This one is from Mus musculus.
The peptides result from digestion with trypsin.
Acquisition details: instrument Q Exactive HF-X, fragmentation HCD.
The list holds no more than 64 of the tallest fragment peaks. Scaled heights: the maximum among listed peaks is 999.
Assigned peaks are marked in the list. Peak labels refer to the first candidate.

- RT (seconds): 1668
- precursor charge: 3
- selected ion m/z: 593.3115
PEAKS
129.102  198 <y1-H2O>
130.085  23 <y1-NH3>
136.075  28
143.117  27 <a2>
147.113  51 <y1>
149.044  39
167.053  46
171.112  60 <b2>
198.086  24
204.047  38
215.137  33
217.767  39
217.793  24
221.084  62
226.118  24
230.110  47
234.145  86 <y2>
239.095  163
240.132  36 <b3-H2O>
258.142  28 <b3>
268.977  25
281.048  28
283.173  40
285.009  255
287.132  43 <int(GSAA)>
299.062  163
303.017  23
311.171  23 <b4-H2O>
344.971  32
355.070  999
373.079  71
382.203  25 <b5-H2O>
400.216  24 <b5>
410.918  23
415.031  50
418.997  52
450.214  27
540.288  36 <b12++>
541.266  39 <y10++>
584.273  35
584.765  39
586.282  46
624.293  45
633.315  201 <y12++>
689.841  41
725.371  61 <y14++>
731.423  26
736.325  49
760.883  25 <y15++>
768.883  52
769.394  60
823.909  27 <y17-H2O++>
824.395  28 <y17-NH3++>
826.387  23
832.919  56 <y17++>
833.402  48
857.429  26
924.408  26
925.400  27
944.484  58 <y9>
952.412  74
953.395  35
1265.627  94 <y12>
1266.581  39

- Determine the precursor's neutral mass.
  Neutral mass: 1776.913 Da; formula: (m/z − 1.00728) × 3.

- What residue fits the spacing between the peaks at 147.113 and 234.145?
  A difference of 87.032 is observed; it matches serine (S), residue mass 87.032.

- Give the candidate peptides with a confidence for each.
  LGSAALPSHSSAISQHSK (0.99)

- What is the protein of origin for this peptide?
  Alpha-ketoglutarate dehydrogenase component 4 (Kgd4, Q9CQX8), residues 39 to 56 (other genes whose proteins hold it: 1).

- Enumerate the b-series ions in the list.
  b2, b3, b5 and b12.

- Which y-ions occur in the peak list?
  y1, y2, y9, y10, y12, y14, y15 and y17.

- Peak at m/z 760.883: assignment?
  The peak at m/z 760.883 belongs to y15++, i.e. the last 15 residues (AALPSHSSAISQHSK), charge 2+.